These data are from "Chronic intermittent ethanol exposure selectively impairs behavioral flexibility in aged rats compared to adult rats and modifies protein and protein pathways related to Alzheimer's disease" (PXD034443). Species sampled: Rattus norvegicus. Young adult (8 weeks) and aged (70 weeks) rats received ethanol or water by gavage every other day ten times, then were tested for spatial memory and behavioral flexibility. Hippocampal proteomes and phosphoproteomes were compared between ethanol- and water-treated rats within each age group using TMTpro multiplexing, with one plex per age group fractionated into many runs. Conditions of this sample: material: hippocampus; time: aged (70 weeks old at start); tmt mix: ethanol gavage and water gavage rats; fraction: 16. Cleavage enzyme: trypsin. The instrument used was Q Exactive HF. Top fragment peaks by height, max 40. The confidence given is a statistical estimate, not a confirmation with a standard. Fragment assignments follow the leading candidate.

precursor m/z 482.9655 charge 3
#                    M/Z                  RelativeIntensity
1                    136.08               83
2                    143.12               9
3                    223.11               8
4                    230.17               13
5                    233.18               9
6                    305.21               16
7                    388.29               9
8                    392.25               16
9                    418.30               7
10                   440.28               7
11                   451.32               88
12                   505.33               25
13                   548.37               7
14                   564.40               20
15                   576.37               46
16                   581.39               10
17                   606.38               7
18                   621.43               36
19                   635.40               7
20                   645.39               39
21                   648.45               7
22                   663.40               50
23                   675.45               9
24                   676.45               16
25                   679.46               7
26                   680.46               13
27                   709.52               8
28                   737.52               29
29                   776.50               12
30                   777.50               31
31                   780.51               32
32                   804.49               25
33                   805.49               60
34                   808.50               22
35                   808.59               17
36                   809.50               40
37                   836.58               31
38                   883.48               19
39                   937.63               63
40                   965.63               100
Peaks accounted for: y1 (451.32), y2 (564.40), y3 (621.43), b1 (392.25), b2 (505.33), b3 (576.37), b4 (663.40), b6 (883.48), b4-H2O (645.39), a3 (548.37), a4 (635.40), Imm-Y (136.08), cleaved tag (305.21)
Sequences that fit:
1) [TMTpro]-SLASYGLK[TMTpro] (confidence 99%)
Theoretical neutral mass: 1445.8739 Da
Mass error: +0.5 ppm
Cleavages seen: 7 of 7
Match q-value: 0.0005
Measured neutral mass: 1445.875 Da
Residues whose order the peaks leave open: none